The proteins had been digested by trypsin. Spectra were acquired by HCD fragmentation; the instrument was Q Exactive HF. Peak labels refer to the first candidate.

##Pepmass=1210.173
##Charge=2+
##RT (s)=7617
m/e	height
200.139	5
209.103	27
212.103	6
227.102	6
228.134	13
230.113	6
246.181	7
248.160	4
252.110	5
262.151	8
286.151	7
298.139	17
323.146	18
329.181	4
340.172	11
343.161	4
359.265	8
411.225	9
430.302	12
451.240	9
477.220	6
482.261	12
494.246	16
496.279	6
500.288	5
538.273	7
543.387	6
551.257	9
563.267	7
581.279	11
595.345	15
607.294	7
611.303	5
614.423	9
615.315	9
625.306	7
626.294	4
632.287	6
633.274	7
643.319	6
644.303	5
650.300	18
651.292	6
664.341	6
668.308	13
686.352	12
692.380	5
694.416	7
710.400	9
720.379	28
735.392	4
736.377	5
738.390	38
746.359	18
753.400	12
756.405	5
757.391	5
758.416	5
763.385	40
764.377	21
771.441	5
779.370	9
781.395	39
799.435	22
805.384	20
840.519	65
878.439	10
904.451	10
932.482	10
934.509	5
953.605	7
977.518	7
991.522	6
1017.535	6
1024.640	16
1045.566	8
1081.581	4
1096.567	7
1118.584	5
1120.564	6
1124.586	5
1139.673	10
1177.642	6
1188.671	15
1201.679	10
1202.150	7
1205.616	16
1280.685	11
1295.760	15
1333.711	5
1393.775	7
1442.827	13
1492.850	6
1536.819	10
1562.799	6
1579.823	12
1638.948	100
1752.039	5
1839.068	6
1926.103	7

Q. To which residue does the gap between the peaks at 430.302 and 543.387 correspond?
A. Spacing 113.085 -> leucine or isoleucine (L/I), residue mass 113.084.

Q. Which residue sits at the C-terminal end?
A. Lysine, i.e. K.

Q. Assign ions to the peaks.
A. 1638.948 (y16), 840.519 (y8), 763.385 (b7-H2O), 781.395 (b7), 209.103 (b2), 323.146 (b3), 298.139 (int PEA), 1024.640 (y10), 494.246 (b4), 1295.760 (y13), 595.345 (int PEALAL), 1442.827 (y14), 753.400 (a7), 430.302 (y4), 1579.823 (b15), 482.261 (int PEALA), 1280.685 (b12), 1139.673 (y11), 615.315 (int PVFGVD), 614.423 (y6), 411.225 (int ALPE), 359.265 (y3), 977.518 (b9), 286.151 (int NK[Carbamyl]), 953.605 (y9), 1926.103 (y19), 246.181 (y2), 543.387 (y5), 1562.799 (b15-NH3), 227.102 (int PE), 477.220 (b4-NH3), 500.288 (int PVFGV), 252.110 (int HN), 1124.586 (b10), 343.161 (int GVDA)

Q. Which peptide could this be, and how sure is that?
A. {"AHNK[Carbamyl]TSVPVFGVDALPEALALVK": "very likely"}

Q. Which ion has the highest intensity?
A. For m/z 1638.948, the assignment is y16: the last 16 residues (PVFGVDALPEALALVK), charge 1+.